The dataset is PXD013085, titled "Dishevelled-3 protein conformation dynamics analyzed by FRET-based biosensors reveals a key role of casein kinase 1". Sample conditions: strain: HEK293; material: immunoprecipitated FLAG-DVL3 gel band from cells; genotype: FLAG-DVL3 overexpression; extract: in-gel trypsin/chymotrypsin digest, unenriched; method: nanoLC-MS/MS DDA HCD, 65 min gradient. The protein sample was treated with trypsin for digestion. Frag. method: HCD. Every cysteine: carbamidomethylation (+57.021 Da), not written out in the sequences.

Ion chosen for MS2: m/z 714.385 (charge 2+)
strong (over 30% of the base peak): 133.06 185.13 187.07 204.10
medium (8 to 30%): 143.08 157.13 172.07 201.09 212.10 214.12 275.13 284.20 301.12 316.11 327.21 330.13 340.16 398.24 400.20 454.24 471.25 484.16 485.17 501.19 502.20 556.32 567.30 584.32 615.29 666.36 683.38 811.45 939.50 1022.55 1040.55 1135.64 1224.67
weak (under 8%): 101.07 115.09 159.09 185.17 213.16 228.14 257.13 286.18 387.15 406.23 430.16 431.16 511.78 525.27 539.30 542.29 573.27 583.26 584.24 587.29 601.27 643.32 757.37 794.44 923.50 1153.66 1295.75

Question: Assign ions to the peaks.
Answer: y1 +N at 133.06 | y2 +A at 204.10 | y3 +A at 275.13 | b2 +AL at 185.13 | b3 +V at 284.20 | b4 +N at 398.24 | b5 +W at 584.32 | b6 +V at 683.38 | b7 +Q at 811.45 | b8 +Q at 939.50 | b9 +T at 1040.55 | b11 +LA at 1224.67 | y2-NH3 at 187.07 | y3-H2O at 257.13 | b5-NH3 at 567.30 | b6-NH3 at 666.36 | b7-NH3 at 794.44 | b9-H2O at 1022.55 | b10-H2O at 1135.64 | a2 at 157.13 | a5 at 556.32 | internal AA-CO at 115.09 | internal AA at 143.08 | internal LV-CO at 185.17 | internal LV at 213.16 | internal VN at 214.12 | internal VQ at 228.14 | internal TLA at 286.18 | internal VNW at 400.20 | Q immonium at 101.07 | W immonium at 159.09

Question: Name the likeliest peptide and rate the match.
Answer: ALVNWVQQTLAAN (prob. 99%)

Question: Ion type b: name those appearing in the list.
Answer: b2, b3, b4, b5, b6, b7, b8, b9 and b11.

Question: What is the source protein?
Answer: Chymotrypsinogen A (P00766, Bos taurus), residues 233 to 245.

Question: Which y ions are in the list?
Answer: y1, y2 and y3.

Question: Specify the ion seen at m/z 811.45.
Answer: The ion b7 accounts for m/z 811.45: the first 7 residues (ALVNWVQ), charge 1+.